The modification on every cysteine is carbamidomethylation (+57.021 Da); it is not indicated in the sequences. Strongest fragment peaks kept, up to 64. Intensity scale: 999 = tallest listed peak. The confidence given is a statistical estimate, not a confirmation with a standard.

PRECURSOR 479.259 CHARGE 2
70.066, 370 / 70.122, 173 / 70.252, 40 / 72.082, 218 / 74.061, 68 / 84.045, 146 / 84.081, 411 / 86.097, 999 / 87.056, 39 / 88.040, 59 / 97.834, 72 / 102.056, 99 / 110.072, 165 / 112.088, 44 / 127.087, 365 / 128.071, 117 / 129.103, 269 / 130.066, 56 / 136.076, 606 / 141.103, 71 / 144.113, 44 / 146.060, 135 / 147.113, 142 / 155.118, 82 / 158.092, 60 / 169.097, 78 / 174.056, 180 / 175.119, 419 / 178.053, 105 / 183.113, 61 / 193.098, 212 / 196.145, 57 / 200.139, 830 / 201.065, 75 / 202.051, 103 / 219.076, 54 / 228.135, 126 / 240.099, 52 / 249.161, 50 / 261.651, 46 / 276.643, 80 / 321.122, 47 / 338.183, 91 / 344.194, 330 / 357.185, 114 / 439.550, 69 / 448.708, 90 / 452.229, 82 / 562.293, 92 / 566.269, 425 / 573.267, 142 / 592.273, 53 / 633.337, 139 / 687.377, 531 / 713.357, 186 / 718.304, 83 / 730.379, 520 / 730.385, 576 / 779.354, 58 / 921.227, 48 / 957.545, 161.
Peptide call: NLPADK(+43.01)TR [strong, 85%]
Modifications: carbamylation on K6
Molecular formula: C39H68N14O14
Explained intensity: 37%
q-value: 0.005
Protein match: Isoleucine--tRNA ligase (ileS, Q9HVM4)
Protein positions: 113-120
Precursor neutral mass: 956.503 Da
Residues the ladder does not order: N1-L2, D5-T7
Matched peaks: 70.066 -> imm P, 74.061 -> imm T, 86.097 -> imm L/I, 87.056 -> a1, 88.040 -> imm D, 112.088 -> imm R-NH3, 158.092 -> y1-NH3, 175.119 -> y1, 200.139 -> a2, 228.135 -> b2, 357.185 -> y6-NH3++, 562.293 -> y4, 633.337 -> y5, 713.357 -> y6-NH3, 730.385 -> y6

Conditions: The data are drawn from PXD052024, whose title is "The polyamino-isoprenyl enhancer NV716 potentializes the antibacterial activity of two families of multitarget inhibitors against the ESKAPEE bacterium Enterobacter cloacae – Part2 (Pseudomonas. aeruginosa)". Sample species: Pseudomonas aeruginosa BWHPSA046. Conditions of this sample: strain: PAO1; material: total cell lysate; extract: streptavidin enrichment of desthiobiotin-clicked proteins. enzyme=trypsin. Mass spectrometer used: Q Exactive Plus. Processing: isotope clusters collapsed and converted to charge 1; other peaks left as measured.